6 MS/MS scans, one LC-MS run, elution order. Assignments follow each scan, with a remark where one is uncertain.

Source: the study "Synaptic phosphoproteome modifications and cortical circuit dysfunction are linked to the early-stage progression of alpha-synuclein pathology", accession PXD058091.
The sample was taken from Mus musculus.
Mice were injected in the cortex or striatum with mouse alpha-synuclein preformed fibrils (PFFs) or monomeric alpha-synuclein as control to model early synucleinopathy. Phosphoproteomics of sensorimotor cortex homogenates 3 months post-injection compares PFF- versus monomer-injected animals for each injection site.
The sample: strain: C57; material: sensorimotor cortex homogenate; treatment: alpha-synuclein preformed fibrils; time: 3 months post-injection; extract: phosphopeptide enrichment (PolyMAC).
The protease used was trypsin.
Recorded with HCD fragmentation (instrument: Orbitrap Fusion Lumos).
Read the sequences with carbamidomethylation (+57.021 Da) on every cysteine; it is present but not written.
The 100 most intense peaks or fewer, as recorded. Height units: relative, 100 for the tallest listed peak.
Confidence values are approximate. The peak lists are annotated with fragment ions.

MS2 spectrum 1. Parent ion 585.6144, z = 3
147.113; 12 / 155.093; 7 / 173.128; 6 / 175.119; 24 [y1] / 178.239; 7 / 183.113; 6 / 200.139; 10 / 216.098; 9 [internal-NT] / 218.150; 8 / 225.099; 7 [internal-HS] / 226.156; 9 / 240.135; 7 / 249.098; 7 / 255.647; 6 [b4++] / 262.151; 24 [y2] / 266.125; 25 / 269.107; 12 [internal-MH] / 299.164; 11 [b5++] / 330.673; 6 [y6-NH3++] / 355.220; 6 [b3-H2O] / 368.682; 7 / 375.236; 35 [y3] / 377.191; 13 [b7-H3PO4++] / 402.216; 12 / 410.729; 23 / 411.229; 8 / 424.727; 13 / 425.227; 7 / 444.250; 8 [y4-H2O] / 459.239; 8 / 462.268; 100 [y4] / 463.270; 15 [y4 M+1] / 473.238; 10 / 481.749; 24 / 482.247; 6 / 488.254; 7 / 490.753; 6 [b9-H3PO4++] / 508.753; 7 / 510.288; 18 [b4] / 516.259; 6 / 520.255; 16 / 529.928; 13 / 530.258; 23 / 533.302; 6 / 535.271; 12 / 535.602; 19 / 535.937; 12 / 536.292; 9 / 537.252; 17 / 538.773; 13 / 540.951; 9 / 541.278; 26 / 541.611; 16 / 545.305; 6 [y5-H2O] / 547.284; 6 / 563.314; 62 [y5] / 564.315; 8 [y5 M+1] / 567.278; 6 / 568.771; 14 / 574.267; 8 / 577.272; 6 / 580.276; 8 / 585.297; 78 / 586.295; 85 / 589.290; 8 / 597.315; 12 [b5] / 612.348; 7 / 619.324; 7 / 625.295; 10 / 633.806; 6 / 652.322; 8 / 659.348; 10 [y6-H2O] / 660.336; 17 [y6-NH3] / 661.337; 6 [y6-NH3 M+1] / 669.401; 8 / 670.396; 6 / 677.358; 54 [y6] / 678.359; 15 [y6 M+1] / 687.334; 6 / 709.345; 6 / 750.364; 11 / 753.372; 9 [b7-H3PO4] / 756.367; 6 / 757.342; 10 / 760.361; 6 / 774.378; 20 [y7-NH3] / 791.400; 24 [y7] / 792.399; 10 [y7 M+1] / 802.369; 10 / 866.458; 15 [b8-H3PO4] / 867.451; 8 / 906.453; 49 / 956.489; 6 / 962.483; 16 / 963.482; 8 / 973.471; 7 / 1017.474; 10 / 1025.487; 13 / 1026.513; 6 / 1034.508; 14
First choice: KLMHSS(ph)SLNNTSISR - uncertain; alternatively KLMHSSS(ph)LNNTSISR - uncertain
Species: Mus musculus

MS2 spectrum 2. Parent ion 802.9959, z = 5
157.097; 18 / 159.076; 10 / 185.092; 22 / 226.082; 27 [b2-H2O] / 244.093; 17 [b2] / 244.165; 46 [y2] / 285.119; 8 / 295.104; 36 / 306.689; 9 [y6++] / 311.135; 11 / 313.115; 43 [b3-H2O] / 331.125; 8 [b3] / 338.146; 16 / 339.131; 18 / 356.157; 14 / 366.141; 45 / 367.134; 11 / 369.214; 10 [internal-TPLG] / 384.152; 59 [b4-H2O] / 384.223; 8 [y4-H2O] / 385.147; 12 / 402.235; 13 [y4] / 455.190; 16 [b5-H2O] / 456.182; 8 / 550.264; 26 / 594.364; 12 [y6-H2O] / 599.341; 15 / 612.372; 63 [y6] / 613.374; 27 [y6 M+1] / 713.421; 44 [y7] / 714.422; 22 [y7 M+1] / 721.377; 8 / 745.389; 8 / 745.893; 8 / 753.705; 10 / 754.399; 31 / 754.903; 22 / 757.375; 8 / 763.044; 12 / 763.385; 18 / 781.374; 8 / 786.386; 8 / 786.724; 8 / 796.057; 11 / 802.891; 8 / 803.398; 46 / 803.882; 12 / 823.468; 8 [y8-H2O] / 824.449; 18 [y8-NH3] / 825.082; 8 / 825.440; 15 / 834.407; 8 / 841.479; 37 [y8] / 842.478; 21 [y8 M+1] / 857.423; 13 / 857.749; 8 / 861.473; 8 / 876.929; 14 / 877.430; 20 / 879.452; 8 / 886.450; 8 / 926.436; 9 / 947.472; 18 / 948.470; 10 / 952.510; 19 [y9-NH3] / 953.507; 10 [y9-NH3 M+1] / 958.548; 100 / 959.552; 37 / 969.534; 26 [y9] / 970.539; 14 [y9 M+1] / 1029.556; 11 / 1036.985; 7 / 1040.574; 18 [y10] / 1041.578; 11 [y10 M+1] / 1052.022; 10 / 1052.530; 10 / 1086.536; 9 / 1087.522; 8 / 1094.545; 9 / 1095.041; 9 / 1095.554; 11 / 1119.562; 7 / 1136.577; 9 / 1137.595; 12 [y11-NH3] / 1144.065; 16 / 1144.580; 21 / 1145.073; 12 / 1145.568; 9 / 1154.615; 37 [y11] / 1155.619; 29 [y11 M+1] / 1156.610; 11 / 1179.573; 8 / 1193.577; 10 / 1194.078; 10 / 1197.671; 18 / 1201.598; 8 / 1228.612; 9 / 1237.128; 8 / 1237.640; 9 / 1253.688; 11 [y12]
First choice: ENSAAPS(ph)PGRPQSASPAKEEQKSETLVNAQQTPLGTPK - uncertain; alternatively ENSAAPSPGRPQSAS(ph)PAKEEQKSETLVNAQQTPLGTPK - outside chance; alternatively ENSAAPSPGRPQS(ph)ASPAKEEQKSETLVNAQQTPLGTPK - outside chance
Species: Mus musculus

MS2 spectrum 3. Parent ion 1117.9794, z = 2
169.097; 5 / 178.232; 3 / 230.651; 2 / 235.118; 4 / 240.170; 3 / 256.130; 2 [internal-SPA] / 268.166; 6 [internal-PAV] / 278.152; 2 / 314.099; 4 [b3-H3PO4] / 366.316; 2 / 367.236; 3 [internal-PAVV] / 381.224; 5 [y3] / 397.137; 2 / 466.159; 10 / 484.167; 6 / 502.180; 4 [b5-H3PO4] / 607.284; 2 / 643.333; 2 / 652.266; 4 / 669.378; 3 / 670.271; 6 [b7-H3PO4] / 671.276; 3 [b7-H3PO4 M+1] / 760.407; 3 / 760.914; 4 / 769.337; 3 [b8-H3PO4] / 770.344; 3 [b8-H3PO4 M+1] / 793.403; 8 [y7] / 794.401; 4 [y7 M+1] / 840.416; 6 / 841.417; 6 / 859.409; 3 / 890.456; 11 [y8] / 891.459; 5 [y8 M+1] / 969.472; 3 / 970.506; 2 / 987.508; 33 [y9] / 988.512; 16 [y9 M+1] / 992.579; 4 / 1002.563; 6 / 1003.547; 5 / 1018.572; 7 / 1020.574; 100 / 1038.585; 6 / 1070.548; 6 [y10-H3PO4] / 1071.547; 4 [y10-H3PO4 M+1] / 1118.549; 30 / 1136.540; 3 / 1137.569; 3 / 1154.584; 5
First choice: (ac)-S(ph)SDTSPAVVTT(ph)PPPPSMPHK - uncertain; alternatively (ac)-SSDTS(ph)PAVVTT(ph)PPPPSMPHK - outside chance; alternatively (ac)-SS(ph)DTSPAVVTT(ph)PPPPSMPHK - outside chance; alternatively (ac)-SSDT(ph)SPAVVTT(ph)PPPPSMPHK - outside chance
Species: Mus musculus

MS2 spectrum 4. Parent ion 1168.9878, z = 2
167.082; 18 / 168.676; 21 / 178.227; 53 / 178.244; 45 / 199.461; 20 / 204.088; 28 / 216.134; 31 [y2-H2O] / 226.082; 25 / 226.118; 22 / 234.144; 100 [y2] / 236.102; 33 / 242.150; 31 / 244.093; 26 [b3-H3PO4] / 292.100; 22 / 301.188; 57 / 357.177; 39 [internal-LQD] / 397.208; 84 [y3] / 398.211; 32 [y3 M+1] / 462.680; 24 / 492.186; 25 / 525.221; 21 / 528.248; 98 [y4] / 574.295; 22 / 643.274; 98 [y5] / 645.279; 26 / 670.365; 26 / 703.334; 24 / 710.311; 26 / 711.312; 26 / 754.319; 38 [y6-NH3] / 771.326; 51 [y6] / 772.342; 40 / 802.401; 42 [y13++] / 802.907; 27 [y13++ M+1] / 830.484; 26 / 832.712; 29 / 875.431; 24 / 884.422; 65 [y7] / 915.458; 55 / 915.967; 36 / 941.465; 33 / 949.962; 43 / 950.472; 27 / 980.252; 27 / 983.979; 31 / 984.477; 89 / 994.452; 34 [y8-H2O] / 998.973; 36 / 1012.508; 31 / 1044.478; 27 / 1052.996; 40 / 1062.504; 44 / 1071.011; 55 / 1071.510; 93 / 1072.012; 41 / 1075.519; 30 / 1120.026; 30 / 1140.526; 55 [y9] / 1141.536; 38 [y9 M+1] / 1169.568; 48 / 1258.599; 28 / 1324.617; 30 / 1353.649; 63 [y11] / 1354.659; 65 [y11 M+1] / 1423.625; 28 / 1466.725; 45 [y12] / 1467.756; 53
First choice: SSS(ph)S(ph)PQHLNVQQLQDMYSK - uncertain; alternatively S(ph)SSS(ph)PQHLNVQQLQDMYSK - outside chance; alternatively SS(ph)SS(ph)PQHLNVQQLQDMYSK - outside chance
Species: Mus musculus

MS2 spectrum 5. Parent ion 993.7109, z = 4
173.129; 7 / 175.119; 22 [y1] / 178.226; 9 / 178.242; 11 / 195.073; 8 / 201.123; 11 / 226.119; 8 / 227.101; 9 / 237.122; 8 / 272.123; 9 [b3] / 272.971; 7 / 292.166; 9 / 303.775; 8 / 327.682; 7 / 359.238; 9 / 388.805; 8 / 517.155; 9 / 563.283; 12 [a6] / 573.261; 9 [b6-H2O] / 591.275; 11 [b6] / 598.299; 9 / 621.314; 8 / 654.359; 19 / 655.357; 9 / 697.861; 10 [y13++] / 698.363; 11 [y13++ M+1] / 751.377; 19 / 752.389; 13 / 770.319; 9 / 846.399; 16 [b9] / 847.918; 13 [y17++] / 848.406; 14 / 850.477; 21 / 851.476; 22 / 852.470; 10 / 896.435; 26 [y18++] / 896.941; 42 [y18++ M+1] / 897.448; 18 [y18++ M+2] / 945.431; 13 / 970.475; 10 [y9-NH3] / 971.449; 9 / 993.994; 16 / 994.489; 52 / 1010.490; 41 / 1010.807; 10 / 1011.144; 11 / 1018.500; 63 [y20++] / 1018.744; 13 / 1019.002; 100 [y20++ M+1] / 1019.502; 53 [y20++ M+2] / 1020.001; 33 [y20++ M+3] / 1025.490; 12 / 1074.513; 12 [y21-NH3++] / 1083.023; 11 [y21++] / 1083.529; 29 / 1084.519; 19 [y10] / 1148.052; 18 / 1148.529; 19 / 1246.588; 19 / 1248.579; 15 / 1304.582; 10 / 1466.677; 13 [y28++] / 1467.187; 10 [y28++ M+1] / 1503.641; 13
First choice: SPSYGVPSAPPTLEGS(ph)AEEPFPGGGEGPRPGPSSEQLNR - uncertain; alternatively SPSYGVPSAPPT(ph)LEGSAEEPFPGGGEGPRPGPSSEQLNR - outside chance
Species: Mus musculus

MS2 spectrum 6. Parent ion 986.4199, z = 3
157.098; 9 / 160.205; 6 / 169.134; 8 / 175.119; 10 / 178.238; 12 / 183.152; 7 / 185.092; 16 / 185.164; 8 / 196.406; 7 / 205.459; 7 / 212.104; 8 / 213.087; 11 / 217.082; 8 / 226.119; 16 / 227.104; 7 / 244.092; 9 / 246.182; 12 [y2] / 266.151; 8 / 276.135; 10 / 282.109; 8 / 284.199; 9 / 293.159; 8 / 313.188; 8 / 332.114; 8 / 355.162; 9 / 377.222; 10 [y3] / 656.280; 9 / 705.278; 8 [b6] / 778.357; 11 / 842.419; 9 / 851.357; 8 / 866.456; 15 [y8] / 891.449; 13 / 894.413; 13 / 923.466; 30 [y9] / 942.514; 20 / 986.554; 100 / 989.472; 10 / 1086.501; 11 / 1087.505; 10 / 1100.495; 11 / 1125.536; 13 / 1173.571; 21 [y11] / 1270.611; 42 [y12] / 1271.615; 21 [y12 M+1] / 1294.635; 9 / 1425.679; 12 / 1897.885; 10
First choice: MKDSENKGASS(ph)PDMEPSYGGGLFDMVK - favoured; alternatively MKDSENKGAS(ph)SPDMEPSYGGGLFDMVK - outside chance; alternatively MKDS(ph)ENKGASSPDMEPSYGGGLFDMVK - outside chance
Species: Mus musculus